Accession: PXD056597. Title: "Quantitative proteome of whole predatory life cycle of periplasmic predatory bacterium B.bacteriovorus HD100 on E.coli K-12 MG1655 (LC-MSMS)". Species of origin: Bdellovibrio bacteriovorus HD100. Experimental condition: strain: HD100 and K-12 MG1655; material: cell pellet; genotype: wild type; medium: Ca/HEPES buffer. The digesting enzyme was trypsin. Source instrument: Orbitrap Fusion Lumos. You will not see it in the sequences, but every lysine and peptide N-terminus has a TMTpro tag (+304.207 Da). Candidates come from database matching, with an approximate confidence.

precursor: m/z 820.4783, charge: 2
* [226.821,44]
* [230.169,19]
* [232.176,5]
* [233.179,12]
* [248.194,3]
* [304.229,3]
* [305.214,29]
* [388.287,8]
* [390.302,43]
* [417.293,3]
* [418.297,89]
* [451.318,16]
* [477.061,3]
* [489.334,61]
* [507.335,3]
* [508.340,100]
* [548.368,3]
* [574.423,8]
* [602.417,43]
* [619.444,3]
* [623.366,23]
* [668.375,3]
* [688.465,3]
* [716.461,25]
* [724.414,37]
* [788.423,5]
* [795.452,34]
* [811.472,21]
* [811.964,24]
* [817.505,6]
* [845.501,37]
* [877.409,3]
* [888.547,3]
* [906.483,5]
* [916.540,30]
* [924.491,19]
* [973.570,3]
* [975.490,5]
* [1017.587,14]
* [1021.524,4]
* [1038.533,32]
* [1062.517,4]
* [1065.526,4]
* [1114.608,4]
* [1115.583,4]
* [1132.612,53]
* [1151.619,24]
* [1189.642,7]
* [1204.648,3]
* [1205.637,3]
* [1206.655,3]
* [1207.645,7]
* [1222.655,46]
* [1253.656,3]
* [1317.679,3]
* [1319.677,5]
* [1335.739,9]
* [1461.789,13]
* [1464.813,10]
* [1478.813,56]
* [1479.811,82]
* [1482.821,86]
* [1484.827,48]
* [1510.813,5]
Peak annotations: 451.318 y1, 508.340 y2, 623.366 y3, 724.414 y4, 795.452 y5, 924.491 y6, 1038.533 y7, 1151.619 y8, 1222.655 y9, 418.297 b1, 489.334 b2, 602.417 b3, 716.461 b4, 845.501 b5, 916.540 b6, 1017.587 b7, 1132.612 b8, 1189.642 b9, 906.483 y6-H2O, 1204.648 y9-H2O, 1205.637 y9-NH3, 1114.608 b8-H2O, 1115.583 b8-NH3, 390.302 a1, 574.423 a3, 688.465 a4, 817.505 a5, 888.547 a6, 811.472 p-H2O^2+, 811.964 p-NH3^2+, 305.214 tag ion
Best match: IALNEATDGK
How sure: secure
Precursor mass error: -1.1 ppm
Intensity explained: 64%
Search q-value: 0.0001
From protein: SCO1/SenC family protein (Bd0285, Q6MR16)
Protein's organism: Bdellovibrio bacteriovorus
Precursor neutral mass: 1638.942 Da